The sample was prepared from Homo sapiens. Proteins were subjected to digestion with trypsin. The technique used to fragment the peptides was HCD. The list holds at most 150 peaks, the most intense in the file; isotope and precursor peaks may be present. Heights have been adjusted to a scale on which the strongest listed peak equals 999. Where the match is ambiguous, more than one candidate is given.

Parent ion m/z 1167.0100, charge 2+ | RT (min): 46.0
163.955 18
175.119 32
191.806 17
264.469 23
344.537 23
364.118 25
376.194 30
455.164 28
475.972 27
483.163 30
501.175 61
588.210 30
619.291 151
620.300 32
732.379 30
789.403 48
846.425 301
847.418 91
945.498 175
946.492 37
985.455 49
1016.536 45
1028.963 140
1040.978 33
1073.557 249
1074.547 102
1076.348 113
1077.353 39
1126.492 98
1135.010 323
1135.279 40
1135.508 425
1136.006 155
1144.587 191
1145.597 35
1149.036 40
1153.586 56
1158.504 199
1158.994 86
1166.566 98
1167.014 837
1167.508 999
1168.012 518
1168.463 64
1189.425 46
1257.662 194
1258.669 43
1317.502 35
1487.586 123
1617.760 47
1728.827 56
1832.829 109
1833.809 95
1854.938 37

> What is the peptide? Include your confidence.
1) M(ox)ESHSEDEDLAGAVGGLGWNSR - 0.99

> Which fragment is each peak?
175.12 is y1 | 364.12 is b3 | 376.19 is y3 | 483.16 is b4-H2O | 501.18 is b4 | 588.21 is b5 | 619.29 is y5 | 732.38 is y6 | 789.40 is y7 | 846.43 is y8 | 945.50 is y9 | 985.46 is y19²⁺ | 1016.54 is y10 | 1028.96 is y20²⁺ | 1073.56 is y11 | 1076.35 is b9 | 1077.35 is b9+i | 1135.01 is parent-CH4SO²⁺ | 1135.51 is parent-CH4SO²⁺+i | 1136.01 is parent-CH4SO²⁺+2i | 1144.59 is y12 | 1145.60 is y12+i | 1158.50 is parent-NH3²⁺ | 1167.01 is parent²⁺ | 1167.51 is parent²⁺+i | 1168.01 is parent²⁺+2i | 1189.43 is b10 | 1257.66 is y13 | 1258.67 is y13+i | 1317.50 is b12 | 1487.59 is b14 | 1832.83 is y18